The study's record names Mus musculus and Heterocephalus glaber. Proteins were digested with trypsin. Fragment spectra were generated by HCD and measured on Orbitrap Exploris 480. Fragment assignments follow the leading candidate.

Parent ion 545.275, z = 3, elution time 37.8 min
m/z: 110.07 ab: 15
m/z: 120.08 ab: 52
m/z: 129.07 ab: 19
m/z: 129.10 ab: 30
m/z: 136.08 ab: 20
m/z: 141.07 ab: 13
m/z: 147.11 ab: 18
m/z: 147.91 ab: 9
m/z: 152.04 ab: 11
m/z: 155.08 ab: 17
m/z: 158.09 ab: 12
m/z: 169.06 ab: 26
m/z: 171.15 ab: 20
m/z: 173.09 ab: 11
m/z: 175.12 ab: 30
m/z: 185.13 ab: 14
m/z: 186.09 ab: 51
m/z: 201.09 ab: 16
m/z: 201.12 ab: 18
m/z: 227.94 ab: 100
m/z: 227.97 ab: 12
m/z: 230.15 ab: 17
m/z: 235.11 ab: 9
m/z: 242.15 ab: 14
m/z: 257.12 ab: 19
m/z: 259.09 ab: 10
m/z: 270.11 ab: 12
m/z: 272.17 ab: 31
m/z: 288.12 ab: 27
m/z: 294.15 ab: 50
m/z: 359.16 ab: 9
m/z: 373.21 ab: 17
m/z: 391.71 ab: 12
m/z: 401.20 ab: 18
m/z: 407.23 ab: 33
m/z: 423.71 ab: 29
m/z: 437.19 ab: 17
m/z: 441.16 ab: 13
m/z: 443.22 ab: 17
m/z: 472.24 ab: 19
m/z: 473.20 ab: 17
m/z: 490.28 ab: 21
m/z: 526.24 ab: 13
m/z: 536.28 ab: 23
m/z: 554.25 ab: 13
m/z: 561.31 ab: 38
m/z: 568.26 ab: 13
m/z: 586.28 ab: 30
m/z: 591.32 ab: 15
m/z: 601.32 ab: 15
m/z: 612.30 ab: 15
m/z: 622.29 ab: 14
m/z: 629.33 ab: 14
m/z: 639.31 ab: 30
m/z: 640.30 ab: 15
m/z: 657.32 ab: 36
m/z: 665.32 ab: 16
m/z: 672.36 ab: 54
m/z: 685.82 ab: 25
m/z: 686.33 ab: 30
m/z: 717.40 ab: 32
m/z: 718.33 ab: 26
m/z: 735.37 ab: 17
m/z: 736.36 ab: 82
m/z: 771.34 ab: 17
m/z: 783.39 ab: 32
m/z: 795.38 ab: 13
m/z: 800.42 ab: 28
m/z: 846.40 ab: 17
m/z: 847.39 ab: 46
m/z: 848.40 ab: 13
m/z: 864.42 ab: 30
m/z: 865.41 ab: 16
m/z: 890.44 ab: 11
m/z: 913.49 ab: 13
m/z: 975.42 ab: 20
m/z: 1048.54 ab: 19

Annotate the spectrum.
y1 +K at 147.11 | y2 +M(+15.99) at 294.15 | y3 +I at 407.23 | y4 +E at 536.28 | y5 +E at 665.32 | y6 +A at 736.36 | y7 +Q at 864.42 | y9 +AI at 1048.54 | b2 +GQ at 186.09 | b3 +A at 257.12 | b5 +TD at 473.20 | b6 +I at 586.28 | b7 +A at 657.32 | y1-H2O at 129.10 | y2-CH4SO at 230.15 | y5-CH4SO at 601.32 | y6-CH4SO at 672.36 | y7-CH4SO at 800.42 | y7-H2O at 846.40 | y7-NH3 at 847.39 | y7-H2O++ at 423.71 | y8-CH4SO at 913.49 | b2-NH3 at 169.06 | b7-H2O at 639.31 | b7-NH3 at 640.30 | a2 at 158.09 | a7 at 629.33 | int ATD-H2O at 270.11 | int ATD at 288.12 | int ATDI at 401.20

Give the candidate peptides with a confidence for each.
GQATDIAIQAEEIM(+15.99)K
Probability correct: 99%

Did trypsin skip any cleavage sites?
Missed cleavages: none.

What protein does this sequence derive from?
ATP-dependent Clp protease proteolytic subunit, mitochondrial (Clpp, O88696, Mus musculus), residues 182 to 196; the same sequence is also encoded elsewhere (other genes: 1).